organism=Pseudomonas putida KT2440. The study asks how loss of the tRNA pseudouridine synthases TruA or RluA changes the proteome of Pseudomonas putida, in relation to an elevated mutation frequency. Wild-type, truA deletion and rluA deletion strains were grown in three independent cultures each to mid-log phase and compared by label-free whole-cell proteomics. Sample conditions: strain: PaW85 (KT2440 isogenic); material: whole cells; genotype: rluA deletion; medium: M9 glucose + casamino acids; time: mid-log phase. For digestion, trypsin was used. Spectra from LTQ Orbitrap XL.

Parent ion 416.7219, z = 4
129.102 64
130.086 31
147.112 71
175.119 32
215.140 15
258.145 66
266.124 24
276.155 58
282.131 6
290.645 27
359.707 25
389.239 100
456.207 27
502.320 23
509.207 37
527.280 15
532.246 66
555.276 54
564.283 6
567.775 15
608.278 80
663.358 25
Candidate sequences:
  AGHQDVPKDDVIIEK | near certain, 99%
Chemical formula: C72H118N20O25 | Theoretical neutral mass: 1662.8577 Da | Mass error: +0.5 ppm | Share of listed intensity explained: 81% | Observed mass: 1662.858 Da
Peak assignments:
mz,ion
129.102,y1-H2O
130.086,y1-NH3
147.112,y1
258.145,y2-H2O
266.124,b3
276.155,y2
389.239,y3
456.207,int PKDD
502.320,y4
509.207,b5
532.246,b10++
555.276,int PKDDV
608.278,b6